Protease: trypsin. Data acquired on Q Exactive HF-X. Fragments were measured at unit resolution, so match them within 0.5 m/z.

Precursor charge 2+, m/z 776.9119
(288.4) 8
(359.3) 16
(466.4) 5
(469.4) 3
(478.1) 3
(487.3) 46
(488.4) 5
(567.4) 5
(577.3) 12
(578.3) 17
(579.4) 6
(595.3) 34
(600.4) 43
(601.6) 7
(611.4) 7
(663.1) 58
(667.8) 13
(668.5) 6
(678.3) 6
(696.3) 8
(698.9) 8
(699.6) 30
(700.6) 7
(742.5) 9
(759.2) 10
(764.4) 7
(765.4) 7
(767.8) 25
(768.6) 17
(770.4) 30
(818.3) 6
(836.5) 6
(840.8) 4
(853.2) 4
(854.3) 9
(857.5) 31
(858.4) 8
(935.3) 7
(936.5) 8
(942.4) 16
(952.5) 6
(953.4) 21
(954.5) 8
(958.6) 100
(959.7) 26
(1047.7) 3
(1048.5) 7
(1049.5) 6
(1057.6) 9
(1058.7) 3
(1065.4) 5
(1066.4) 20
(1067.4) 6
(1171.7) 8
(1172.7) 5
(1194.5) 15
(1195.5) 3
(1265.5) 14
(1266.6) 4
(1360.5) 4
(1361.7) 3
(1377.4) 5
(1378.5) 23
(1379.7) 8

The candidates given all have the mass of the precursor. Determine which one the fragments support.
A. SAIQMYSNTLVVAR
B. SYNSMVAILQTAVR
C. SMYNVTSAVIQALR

Pick C, SMYNVTSAVIQALR.

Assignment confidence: 99%
Identified fragments:
y2+ 288.4
y3+ 359.3
y4-H2O+ 469.4
b4-H2O+ 478.1
y4+ 487.3
y4+ iso1 488.4
a5+ 567.4
b5-H2O+ 577.3
b5-NH3+ 578.3
b5-NH3+ iso1 579.4
b5+ 595.3
y5+ 600.4
y5+ iso1 601.6
y12++ 667.8
b6-H2O+ 678.3
b6+ 696.3
y6+ 699.6
y6+ iso1 700.6
precursor-H2O++ 767.8
y7+ 770.4
b8+ 854.3
y8+ 857.5
y8+ iso1 858.4
b9-H2O+ 935.3
b9-NH3+ 936.5
b9+ 953.4
b9+ iso1 954.5
y9+ 958.6
y9+ iso1 959.7
b10-H2O+ 1048.5
y10+ 1057.6
y10+ iso1 1058.7
b10+ 1066.4
b10+ iso1 1067.4
y11+ 1171.7
y11+ iso1 1172.7
b11+ 1194.5
b11+ iso1 1195.5
b12+ 1265.5
b12+ iso1 1266.6
b13+ 1378.5
b13+ iso1 1379.7